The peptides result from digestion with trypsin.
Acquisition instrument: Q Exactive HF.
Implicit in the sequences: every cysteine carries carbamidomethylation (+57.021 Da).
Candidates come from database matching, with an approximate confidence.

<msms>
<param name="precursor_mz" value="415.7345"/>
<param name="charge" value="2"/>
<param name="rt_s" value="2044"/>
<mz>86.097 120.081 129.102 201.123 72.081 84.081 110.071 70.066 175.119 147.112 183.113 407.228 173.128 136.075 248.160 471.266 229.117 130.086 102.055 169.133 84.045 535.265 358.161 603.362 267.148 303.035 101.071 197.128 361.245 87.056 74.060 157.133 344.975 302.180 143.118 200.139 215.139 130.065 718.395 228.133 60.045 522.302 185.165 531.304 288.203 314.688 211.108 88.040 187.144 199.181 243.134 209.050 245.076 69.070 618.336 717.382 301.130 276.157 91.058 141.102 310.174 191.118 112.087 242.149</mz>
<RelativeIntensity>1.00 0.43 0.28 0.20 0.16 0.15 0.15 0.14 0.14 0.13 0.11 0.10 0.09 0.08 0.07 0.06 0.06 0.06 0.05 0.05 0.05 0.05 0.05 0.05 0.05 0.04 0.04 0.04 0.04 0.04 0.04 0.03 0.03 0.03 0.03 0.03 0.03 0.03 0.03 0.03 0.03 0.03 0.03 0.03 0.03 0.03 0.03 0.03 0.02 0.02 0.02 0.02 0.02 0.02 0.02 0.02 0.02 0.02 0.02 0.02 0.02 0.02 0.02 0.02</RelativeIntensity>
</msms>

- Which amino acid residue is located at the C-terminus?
  Residue: lysine (K).

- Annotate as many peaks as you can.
  72.081 → imm V
84.045 → imm E-H2O
84.081 → imm K-NH3
86.097 → imm L/I
87.056 → imm N
88.040 → imm D
102.055 → imm E
129.102 → y1-H2O
130.086 → y1-NH3
147.112 → y1
200.139 → a2
211.108 → b2-NH3
228.133 → b2
276.157 → y2
310.174 → b3-NH3
358.161 → int(DIE)
407.228 → prec-NH3 2+
717.382 → y6

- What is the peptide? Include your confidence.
  INVDIEK
Posterior probability: 0.90
Close rivals: none

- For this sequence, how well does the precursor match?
  The error is -0.1 ppm relative to the theoretical m/z of 415.7345.

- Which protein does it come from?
  Serpin domain-containing protein (A0A7M7QHV4), residues 1105 to 1111.

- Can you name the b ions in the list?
  b2.